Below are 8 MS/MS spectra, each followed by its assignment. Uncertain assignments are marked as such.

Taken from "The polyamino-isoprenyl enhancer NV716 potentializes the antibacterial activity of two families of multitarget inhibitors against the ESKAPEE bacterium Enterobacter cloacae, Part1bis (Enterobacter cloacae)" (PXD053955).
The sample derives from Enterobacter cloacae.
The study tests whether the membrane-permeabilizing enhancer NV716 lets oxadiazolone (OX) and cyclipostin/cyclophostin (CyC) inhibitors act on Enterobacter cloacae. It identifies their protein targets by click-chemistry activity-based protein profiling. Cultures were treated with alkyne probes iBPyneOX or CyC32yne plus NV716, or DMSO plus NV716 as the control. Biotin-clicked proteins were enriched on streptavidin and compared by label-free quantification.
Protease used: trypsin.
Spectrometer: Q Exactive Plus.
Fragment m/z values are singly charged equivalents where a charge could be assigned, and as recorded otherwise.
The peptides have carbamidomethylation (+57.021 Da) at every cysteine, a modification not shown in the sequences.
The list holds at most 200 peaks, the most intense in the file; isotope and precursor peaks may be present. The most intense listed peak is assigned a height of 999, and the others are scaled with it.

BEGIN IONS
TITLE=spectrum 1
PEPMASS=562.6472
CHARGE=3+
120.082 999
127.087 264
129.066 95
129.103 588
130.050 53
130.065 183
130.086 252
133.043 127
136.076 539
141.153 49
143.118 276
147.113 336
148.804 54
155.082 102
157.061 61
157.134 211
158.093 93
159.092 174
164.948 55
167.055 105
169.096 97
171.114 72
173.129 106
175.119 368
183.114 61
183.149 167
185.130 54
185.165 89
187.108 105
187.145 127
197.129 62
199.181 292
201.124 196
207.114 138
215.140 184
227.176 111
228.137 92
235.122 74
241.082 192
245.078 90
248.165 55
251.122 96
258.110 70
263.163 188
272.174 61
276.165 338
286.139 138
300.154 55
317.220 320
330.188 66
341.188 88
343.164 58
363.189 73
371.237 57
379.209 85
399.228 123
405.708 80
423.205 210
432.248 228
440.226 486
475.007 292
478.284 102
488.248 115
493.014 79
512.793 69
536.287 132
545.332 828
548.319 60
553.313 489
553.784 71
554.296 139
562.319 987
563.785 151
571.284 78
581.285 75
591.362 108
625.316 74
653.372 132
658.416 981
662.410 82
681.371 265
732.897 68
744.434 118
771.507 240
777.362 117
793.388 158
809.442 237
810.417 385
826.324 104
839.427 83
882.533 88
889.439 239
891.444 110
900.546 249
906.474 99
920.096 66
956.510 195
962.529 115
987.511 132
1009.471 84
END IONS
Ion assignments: nothing assigned
Rank 1: not identified

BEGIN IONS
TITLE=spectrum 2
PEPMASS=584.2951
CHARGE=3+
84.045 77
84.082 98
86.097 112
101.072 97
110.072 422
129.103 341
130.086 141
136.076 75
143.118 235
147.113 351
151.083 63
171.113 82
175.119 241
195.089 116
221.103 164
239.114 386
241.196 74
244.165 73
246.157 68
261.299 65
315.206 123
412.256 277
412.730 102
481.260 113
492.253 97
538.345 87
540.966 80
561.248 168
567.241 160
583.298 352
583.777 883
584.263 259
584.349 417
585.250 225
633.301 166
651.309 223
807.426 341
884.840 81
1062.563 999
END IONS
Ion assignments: nothing assigned
Rank 1: no reliable match

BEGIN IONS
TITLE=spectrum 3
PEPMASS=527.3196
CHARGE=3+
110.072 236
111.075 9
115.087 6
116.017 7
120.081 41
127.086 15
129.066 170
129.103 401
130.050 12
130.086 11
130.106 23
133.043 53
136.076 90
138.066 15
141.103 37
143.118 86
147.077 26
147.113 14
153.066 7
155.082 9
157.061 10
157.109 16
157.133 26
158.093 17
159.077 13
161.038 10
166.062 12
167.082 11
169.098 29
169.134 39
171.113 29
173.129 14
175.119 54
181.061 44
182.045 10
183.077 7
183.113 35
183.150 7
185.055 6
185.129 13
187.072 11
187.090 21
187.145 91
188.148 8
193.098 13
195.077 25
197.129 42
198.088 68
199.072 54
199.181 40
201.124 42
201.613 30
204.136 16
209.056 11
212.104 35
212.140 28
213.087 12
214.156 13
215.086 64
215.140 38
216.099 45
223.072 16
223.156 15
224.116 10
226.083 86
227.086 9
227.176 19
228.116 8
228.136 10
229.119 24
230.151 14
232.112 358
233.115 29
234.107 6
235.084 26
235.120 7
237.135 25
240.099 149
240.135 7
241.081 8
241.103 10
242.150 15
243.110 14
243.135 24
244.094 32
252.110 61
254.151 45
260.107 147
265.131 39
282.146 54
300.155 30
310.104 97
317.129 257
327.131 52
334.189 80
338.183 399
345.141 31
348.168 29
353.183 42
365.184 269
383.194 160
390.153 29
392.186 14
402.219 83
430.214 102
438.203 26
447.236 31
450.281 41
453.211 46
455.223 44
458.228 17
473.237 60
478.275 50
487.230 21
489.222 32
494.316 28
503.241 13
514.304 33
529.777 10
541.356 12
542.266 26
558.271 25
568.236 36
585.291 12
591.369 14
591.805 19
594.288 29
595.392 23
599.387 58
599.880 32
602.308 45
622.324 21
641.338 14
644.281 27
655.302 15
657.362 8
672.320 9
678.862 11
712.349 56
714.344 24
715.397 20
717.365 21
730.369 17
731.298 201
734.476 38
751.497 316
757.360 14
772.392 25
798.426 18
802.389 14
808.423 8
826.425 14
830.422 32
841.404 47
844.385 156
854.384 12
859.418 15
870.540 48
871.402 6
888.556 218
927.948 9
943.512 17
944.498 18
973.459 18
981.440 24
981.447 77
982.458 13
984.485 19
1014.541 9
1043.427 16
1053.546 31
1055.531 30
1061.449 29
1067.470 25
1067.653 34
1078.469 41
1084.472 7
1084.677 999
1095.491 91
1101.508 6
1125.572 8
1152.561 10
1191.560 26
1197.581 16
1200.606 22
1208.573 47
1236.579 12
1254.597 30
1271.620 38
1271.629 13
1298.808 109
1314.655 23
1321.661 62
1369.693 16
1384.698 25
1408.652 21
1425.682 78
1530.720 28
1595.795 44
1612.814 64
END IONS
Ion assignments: y1 +R = 175.119, y4 +IRP = 541.356, y6 +PI = 751.497, y7 +H = 888.556, y8²⁺ +V = 494.316, y9 +P = 1084.677, y10²⁺ +I = 599.387, y11 +T = 1298.808, b2 +[Gln->pyro-Glu]-QA = 183.077, b3 +V = 282.146, b4 +T = 383.194, y1-H2O = 157.109, y1-NH3 = 158.093, y6-NH3 = 734.476, y9-NH3 = 1067.653, b4-H2O = 365.184, a2 = 155.082, a3 = 254.151, PVH internal = 334.189, imm H = 110.072, imm H isotope = 111.075
Rank 1: [Gln->pyro-Glu]-QAVTIPVHPIIRPR
Certainty: 0.99
Error: +0.7 ppm

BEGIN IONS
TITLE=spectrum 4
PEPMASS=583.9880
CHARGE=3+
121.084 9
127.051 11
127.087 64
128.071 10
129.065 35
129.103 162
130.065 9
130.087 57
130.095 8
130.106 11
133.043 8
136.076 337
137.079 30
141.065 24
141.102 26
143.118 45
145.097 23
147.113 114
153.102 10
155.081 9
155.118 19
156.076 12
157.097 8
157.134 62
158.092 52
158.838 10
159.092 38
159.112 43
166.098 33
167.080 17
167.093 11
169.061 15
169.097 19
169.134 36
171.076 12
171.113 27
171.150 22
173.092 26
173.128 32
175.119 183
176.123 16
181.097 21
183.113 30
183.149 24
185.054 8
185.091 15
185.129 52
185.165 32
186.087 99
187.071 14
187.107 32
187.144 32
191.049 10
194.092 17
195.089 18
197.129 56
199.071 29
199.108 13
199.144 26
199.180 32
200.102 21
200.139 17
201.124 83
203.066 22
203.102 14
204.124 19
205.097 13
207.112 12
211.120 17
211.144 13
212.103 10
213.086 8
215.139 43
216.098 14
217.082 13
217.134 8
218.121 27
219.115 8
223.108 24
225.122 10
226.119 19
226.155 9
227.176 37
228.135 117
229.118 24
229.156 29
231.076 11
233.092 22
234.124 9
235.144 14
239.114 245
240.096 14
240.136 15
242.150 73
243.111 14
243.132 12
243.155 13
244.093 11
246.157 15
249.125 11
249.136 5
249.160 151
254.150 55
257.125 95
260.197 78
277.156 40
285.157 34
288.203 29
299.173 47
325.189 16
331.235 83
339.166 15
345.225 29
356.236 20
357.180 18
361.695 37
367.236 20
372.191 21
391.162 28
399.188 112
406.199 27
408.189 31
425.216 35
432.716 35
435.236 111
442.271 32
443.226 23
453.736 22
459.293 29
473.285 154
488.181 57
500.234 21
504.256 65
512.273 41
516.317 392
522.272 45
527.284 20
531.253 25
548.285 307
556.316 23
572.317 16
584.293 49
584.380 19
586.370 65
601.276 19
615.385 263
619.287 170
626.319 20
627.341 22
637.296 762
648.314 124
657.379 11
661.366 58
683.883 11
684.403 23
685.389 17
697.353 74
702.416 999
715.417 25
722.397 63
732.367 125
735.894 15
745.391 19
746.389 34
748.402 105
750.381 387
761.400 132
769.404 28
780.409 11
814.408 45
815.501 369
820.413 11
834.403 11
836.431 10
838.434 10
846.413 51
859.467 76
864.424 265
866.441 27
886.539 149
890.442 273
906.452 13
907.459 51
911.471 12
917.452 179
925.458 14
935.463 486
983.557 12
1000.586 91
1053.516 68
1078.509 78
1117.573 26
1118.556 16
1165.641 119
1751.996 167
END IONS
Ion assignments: y1 +K = 147.113, y2 +L = 260.197, y3 +A = 331.235, y4 +Q = 459.293, y5 +G = 516.317, y6 +V = 615.385, y7 +S = 702.416, y8 +L = 815.501, y9 +A = 886.539, y10 +N = 1000.586, b2 +HT = 239.114, b4 +PV = 435.236, b4²⁺ = 218.121, b5 +S = 522.272, b6 +D = 637.296, b7 +I = 750.381, b8 +N = 864.424, b8²⁺ = 432.716, b9 +A = 935.463, y1-H2O = 129.103, y1-NH3 = 130.087, y4-NH3 = 442.271, y7-H2O = 684.403, y7-NH3 = 685.389, y10-NH3 = 983.557, b5-H2O = 504.256, b6-H2O = 619.287, b7-H2O = 732.367, b8-H2O = 846.413, b9-H2O = 917.452, b11-H2O = 1117.573, b11-NH3 = 1118.556, a2 = 211.120, a8 = 836.431, VG internal = 157.097, AL-CO internal = 157.134, NA-CO internal = 158.092, VS-CO internal = 159.112, VS-H2O internal = 169.097, PV-CO internal = 169.134, TP-CO internal = 171.113, LS-CO internal = 173.128, TP-H2O internal = 181.097, LS-H2O internal = 183.113, SD-H2O internal = 185.054, AL internal = 185.129, NA internal = 186.087, VS internal = 187.107, PV internal = 197.129, TP internal = 199.108, QA internal = 200.102, IN-CO internal = 200.139, LS internal = 201.124, SD internal = 203.066, IN internal = 228.135, DI internal = 229.118, GQA internal = 257.125, VGQ internal = 285.157, INA internal = 299.173, SVGQ internal = 372.191, PVSD internal = 399.188, PVSDI internal = 512.273, PVSDIN internal = 626.319
Rank 1: HTPVSDINALSVGQALK
Certainty: 0.99
Error: +0.0 ppm

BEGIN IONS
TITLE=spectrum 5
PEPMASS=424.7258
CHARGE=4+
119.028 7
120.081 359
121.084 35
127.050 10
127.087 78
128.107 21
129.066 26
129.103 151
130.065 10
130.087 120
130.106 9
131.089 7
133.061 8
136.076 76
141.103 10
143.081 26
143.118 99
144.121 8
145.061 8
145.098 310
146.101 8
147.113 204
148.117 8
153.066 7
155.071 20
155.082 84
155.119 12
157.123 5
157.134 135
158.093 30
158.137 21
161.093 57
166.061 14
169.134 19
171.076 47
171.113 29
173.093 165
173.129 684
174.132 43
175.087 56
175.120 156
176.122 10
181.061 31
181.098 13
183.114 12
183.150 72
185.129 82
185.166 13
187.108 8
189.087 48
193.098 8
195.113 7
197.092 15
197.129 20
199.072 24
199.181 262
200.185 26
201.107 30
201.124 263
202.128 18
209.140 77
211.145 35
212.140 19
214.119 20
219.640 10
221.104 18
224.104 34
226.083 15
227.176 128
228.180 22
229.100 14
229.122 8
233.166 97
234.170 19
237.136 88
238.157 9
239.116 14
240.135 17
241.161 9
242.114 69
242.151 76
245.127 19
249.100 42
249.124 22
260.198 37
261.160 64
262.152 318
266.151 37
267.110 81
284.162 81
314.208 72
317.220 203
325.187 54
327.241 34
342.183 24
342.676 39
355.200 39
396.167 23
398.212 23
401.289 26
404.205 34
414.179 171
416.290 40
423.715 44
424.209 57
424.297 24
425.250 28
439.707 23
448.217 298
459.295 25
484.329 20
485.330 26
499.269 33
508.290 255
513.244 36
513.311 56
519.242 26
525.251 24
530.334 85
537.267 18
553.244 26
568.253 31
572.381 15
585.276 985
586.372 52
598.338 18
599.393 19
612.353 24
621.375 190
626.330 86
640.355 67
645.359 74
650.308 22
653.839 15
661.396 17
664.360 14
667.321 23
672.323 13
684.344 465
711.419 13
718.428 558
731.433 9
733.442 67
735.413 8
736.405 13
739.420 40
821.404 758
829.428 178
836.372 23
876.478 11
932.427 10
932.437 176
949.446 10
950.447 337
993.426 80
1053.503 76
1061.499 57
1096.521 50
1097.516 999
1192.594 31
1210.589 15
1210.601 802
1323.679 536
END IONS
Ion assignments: y1 +R = 175.120, y2 +S = 262.152, y4 +GE = 448.217, y5 +H = 585.276, y6 +V = 684.344, y6²⁺ = 342.676, y7 +H = 821.404, y8 +E = 950.447, y9 +F = 1097.516, y10 +L = 1210.601, y10³⁺ = 404.205, y11 +L = 1323.679, b2 +AT = 173.093, y1-NH3 = 158.093, y2-NH3 = 245.127, y5-NH3 = 568.253, y6-NH3 = 667.321, y8-H2O = 932.437, y10-H2O = 1192.594, y11-NH3²⁺ = 653.839, b2-H2O = 155.082, b3-H2O = 242.114, b4-H2O = 355.200, a2 = 145.098, TS-CO internal = 161.093, TS-H2O internal = 171.076, SL-CO internal = 173.129, SL-H2O internal = 183.114, TS internal = 189.087, LL-CO internal = 199.181, SL internal = 201.124, HV-CO internal = 209.140, LL internal = 227.176, LF-CO internal = 233.166, HV internal = 237.136, EH-CO internal = 239.116, EH-H2O internal = 249.100, LF internal = 261.160, EH internal = 267.110, SLL internal = 314.208, FEH-H2O internal = 396.167, FEH internal = 414.179, FEHV internal = 513.244, imm F = 120.081, imm F isotope = 121.084, a2 isotope = 146.101, SL-CO internal isotope = 174.132, y1 isotope = 176.122, LL-CO internal isotope = 200.185, SL internal isotope = 202.128, LL internal isotope = 228.180, LF-CO internal isotope = 234.170
Rank 1: ATSLLLFEHVHGESR
Certainty: 0.99
Error: +0.0 ppm

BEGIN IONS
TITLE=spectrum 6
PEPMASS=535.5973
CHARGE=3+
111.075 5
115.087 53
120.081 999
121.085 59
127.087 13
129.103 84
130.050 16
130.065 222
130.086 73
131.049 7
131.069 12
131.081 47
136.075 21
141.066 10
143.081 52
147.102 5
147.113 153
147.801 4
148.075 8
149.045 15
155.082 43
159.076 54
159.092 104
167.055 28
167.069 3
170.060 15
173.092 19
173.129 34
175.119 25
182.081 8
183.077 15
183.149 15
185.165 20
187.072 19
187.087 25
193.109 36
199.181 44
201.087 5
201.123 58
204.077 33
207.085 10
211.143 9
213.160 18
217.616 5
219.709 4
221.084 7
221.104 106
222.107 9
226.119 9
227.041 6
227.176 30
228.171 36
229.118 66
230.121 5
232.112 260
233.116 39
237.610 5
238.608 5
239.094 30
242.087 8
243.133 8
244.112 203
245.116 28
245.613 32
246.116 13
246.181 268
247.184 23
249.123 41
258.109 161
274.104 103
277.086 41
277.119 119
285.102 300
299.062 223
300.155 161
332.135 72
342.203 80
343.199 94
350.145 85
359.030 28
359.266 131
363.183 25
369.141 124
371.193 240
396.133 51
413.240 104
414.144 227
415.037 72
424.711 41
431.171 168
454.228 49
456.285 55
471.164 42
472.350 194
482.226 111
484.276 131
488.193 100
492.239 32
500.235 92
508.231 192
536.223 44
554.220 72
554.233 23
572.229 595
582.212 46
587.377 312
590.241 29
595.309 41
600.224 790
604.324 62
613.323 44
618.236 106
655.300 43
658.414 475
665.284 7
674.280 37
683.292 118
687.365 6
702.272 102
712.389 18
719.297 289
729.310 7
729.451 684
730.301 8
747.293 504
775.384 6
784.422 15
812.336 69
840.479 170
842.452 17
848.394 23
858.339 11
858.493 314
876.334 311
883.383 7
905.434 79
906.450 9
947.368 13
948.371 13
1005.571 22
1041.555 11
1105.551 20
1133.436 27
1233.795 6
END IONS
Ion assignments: y1 +K = 147.113, y2 +V = 246.181, y3 +I = 359.266, y4 +L = 472.350, y5 +D = 587.377, y6 +A = 658.414, y7 +A = 729.451, y8 +E = 858.493, y9 +F = 1005.571, b2 +HM[Oxidation] = 285.102, b3 +E = 414.144, b4 +W = 600.224, b5 +F = 747.293, b6 +E = 876.334, b7 +A = 947.368, b9 +AD = 1133.436, y1-H2O = 129.103, y1-NH3 = 130.086, y2-H2O = 228.171, y8-H2O = 840.479, b2-CH4SO = 221.104, b3-CH4SO = 350.145, b3-H2O = 396.133, b4-CH4SO = 536.223, b4-H2O = 582.212, b5-CH4SO = 683.292, b6-CH4SO = 812.336, a4 = 572.229, a5 = 719.297, AA-CO internal = 115.087, AA internal = 143.081, AD-CO internal = 159.076, EA-CO internal = 173.092, EA-H2O internal = 183.077, IV-CO internal = 185.165, AD internal = 187.072, LI-CO internal = 199.181, EA internal = 201.087, DL-CO internal = 201.123, IV internal = 213.160, LI internal = 227.176, DL internal = 229.118, FE-CO internal = 249.123, AAD internal = 258.109, M[Oxidation]E internal = 277.086, FE internal = 277.119, ADL internal = 300.155, DLI internal = 342.203, AADL internal = 371.193, ADLI internal = 413.240, imm F = 120.081, imm W = 159.092, imm F isotope = 121.085, b2-CH4SO isotope = 222.107, DL internal isotope = 230.121, y2 isotope = 247.184, b7 isotope = 948.371
Rank 1: HM[Oxidation]EWFEAADLIVK
Certainty: 0.99
Error: -0.2 ppm

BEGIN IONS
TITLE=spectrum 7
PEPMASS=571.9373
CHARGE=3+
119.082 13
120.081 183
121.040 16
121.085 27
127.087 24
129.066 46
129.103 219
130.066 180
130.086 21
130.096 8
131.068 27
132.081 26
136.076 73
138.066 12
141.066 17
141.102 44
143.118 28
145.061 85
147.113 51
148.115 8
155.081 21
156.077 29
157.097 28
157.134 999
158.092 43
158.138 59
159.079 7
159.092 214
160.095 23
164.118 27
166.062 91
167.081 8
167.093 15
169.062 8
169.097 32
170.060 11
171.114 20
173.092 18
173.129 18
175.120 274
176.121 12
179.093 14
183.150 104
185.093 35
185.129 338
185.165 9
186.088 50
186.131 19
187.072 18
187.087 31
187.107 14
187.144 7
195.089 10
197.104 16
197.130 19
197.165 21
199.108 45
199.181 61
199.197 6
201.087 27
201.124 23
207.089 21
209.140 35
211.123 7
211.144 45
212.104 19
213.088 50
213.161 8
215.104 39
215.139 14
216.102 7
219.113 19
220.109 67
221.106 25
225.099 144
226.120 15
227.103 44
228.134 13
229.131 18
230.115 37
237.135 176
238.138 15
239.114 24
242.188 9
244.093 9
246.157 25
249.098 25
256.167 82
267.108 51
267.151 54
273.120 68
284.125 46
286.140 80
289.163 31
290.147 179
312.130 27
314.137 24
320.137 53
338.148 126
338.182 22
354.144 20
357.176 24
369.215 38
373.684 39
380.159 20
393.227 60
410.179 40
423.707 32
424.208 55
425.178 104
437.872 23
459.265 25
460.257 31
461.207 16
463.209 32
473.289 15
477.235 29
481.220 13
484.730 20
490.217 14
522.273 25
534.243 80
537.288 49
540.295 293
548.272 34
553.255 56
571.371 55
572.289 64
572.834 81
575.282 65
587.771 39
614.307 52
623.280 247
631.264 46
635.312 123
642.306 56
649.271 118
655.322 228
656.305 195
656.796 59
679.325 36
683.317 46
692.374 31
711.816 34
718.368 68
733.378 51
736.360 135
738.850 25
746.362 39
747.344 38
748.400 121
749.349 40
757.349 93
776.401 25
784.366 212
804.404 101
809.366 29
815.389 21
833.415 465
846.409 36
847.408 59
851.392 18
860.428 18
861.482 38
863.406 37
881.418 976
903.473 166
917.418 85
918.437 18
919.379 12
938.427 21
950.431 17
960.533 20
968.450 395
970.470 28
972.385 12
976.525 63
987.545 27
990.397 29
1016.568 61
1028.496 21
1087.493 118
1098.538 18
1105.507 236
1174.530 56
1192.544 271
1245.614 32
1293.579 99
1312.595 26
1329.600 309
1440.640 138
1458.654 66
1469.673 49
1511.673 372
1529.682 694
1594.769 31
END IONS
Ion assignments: y1 +R = 175.120, y2 +A = 246.157, y3 +F = 393.227, y4 +F = 540.295, y5 +D = 655.322, y6 +E = 784.366, y7 +P = 881.418, y8 +S = 968.450, y8²⁺ = 484.730, y9 +H = 1105.507, y9²⁺ = 553.255, y10 +S = 1192.544, y11 +H = 1329.600, y12 +E = 1458.654, y13 +A = 1529.682, b2 +AI = 185.129, b3 +A = 256.167, b5 +EH = 522.273, b7 +SH = 746.362, b7²⁺ = 373.684, y1-NH3 = 158.092, y2-NH3 = 229.131, y7-H2O = 863.406, y9-H2O = 1087.493, y11-H2O²⁺ = 656.305, y11-NH3²⁺ = 656.796, y12-H2O = 1440.640, y13-H2O = 1511.673, b8-H2O = 815.389, a2 = 157.134, a7 = 718.368, SP-CO internal = 157.097, SP-H2O internal = 167.081, AE-CO internal = 173.092, SP internal = 185.093, HS-CO internal = 197.104, PE-CO internal = 199.108, AE internal = 201.087, HS-H2O internal = 207.089, FA internal = 219.113, HS internal = 225.099, PE internal = 227.103, EH-CO internal = 239.114, EH-H2O internal = 249.098, EH internal = 267.108, SHS internal = 312.130, SPE internal = 314.137, AEH-H2O internal = 320.137, AEH internal = 338.148, EHS internal = 354.144, AEHS internal = 425.178, imm F = 120.081, imm F isotope = 121.085, a2 isotope = 158.138, y1 isotope = 176.121, b2 isotope = 186.131
Rank 1: AIAEHSHSPEDFFAR
Certainty: 0.99
Error: -0.4 ppm

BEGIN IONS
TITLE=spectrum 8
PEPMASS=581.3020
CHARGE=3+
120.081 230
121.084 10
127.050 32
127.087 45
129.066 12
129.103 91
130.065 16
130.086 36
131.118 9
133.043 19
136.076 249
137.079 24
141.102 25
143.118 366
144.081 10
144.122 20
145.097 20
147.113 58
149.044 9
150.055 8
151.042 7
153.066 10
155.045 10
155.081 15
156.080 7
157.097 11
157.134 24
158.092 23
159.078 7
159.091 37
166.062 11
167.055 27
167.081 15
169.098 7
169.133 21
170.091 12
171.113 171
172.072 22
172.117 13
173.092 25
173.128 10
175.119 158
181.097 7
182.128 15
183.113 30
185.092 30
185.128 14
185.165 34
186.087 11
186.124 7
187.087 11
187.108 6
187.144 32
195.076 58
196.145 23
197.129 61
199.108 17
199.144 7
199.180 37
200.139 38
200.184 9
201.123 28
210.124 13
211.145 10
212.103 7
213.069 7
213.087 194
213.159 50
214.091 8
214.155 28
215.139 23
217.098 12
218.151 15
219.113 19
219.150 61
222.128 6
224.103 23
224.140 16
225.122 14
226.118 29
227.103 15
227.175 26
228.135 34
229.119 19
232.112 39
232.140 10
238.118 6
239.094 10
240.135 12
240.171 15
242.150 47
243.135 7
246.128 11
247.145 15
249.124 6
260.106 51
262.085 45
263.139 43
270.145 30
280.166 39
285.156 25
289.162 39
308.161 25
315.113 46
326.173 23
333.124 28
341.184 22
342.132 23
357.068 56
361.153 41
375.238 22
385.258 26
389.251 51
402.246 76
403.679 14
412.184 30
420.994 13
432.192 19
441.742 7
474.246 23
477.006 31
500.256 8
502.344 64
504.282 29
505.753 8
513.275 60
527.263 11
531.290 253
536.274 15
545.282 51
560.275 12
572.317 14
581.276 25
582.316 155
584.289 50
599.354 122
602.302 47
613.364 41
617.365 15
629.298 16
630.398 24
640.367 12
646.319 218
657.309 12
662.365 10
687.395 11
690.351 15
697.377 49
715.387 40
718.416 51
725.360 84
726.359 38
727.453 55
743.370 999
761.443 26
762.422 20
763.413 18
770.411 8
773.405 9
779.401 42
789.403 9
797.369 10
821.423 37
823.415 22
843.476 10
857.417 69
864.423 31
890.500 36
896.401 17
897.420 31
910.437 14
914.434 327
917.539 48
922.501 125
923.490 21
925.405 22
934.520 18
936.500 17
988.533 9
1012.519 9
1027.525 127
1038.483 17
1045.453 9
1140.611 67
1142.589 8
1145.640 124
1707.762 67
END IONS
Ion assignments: y1 +R = 175.119, y2 +N = 289.162, y3 +I = 402.246, y4 +E = 531.290, y5 +D = 646.319, y6 +P = 743.370, y7 +N = 857.417, y8 +G = 914.434, y9 +L = 1027.525, y10 +L = 1140.611, b2 +GI = 171.113, b3 +A = 242.150, b6 +TCV = 602.302, b7 +L = 715.387, y1-NH3 = 158.092, y4-H2O = 513.275, y5-NH3 = 629.298, y6-H2O = 725.360, y8-NH3 = 897.420, y9-NH3²⁺ = 505.753, b3-H2O = 224.140, b6-H2O = 584.289, b7-H2O = 697.377, a2 = 143.118, a3 = 214.155, AT-CO internal = 145.097, AT-H2O internal = 155.081, IA-CO internal = 157.134, GN internal = 172.072, AT internal = 173.092, PD-CO internal = 185.092, IA internal = 185.128, VL-CO internal = 185.165, LL-CO internal = 199.180, IN-CO internal = 200.139, NP internal = 212.103, PD internal = 213.087, VL internal = 213.159, EI-CO internal = 215.139, EI-H2O internal = 225.122, LL internal = 227.175, IN internal = 228.135, CV-CO internal = 232.112, EI internal = 243.135, CV internal = 260.106, TC internal = 262.085, LGN internal = 285.156, ATC-H2O internal = 315.113, ATC internal = 333.124, PDE internal = 342.132, TCV internal = 361.153, ATCV internal = 432.192, imm C(cam) = 133.043, a2 isotope = 144.122, b2 isotope = 172.117, LL-CO internal isotope = 200.184, PD internal isotope = 214.091, y6-H2O isotope = 726.359
Rank 1: GIATCVLLGNPDEINR
Certainty: 0.99
Error: +0.7 ppm